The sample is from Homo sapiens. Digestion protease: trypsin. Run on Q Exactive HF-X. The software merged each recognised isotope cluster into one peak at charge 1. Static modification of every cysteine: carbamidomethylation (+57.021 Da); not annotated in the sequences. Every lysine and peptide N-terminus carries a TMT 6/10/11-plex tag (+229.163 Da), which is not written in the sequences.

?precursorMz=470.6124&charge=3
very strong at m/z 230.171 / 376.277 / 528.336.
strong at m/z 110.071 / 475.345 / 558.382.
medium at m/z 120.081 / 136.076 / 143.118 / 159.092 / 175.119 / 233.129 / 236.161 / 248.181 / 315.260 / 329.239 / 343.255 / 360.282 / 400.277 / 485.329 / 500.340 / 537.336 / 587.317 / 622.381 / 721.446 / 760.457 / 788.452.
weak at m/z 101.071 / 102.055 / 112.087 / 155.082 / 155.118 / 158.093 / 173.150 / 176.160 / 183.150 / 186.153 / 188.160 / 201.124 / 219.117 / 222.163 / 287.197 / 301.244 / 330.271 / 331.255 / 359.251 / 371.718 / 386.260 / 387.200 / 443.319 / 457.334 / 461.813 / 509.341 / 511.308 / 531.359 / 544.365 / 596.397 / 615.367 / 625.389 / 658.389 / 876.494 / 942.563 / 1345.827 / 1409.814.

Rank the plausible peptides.
LQGPYM(ox)VK [secure, 99%]

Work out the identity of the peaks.
y1 at 376.28, y2 at 475.35, y3 at 622.38, b1 at 343.26, b3 at 528.34, b4 at 625.39, b5 at 788.45, y1-NH3 at 359.25, y2-H2O at 457.33, y3-CH4SO at 558.38, y4-CH4SO at 721.45, b3-NH3 at 511.31, a1 at 315.26, a2 at 443.32, a3 at 500.34, a5 at 760.46, internal GP at 155.08, Imm-Q at 101.07, Imm-Y at 136.08, whole tag at 230.17

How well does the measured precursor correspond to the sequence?
0.0 ppm, based on a calculated m/z of 470.6124.

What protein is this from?
Elongator complex protein 3 (ELP3, Q9H9T3), residues 537 to 544.